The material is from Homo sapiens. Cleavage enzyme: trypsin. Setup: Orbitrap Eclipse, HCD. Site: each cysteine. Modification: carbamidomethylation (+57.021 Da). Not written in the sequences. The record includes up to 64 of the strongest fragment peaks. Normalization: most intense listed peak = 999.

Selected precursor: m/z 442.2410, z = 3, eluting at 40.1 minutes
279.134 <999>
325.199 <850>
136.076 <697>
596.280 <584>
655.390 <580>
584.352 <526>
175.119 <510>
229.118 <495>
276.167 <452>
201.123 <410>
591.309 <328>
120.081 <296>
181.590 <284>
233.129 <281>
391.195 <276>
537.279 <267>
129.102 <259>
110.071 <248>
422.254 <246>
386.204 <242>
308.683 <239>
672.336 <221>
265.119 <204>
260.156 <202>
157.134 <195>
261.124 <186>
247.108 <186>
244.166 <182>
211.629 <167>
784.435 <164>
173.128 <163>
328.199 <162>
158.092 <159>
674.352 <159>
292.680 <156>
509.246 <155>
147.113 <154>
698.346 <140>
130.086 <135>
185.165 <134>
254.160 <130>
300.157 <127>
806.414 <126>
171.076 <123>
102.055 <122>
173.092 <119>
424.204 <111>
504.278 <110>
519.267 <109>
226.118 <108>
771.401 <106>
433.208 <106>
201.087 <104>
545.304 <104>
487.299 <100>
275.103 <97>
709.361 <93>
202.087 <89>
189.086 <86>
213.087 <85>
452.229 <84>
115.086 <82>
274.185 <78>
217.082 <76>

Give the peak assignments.
y1 +R (175.119); y4 +GGY (452.229); y5 +G (509.246); y6 +S (596.280); y7 +I (709.361); y8 +P (806.414); b2 +RP (254.160); b3 +A (325.199); b4 +P (422.254); b4^2 (211.629); b5^2 +P (260.156); b6^2 +P (308.683); y1-NH3 (158.092); immonium Y (136.076)

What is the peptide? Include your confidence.
RPAPPPISGGGYR
Estimated confidence: confident, 99%
Also possible: none found